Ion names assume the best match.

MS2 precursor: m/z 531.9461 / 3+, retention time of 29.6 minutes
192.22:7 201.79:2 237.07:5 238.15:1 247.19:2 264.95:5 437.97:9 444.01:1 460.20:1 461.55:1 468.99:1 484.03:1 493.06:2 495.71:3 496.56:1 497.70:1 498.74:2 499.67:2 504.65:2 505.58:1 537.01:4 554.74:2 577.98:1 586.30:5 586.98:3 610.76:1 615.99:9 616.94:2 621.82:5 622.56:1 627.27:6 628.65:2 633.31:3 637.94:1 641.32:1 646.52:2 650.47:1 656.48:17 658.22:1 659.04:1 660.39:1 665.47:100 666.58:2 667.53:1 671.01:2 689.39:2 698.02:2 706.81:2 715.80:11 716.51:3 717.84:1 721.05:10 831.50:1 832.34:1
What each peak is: 627.27 -> y(5) | 537.01 -> y(9)^2+ | 586.30 -> y(10)^2+ +V | 621.82 -> y(11)^2+ +A | 665.47 -> y(12)^2+ +S | 264.95 -> b(2) +YT | 656.48 -> y(12)-H2O^2+ | 437.97 -> y(12)-H2O^3+ | 247.19 -> b(2)-H2O | 237.07 -> a(2)
Candidates: {"YTSAVSMVKPHM[Oxidation]VK": "fairly confident", "YTSAVSM[Oxidation]VKPHMVK": "doubtful"}
PTMs: oxidation on M12 | Molecular formula: C70H116N18O20S2 | Mass error: +6.9 ppm | Share of listed intensity explained: 61% | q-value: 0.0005 | Protein match: Coenzyme Q-binding protein COQ10 homolog B, mitochondrial (Coq10a, E9Q3H6) | Location: 157-170 | Taxon: Mus musculus | Residues the ladder does not order: Y1-T2, S6-K9, P10-K14

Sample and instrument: organism=Mus musculus. The sample: material: heart ventricle lysate. enzyme=trypsin. Instrument: LTQ Orbitrap Discovery, CID. The fragment scans are low resolution (about ±0.5 m/z).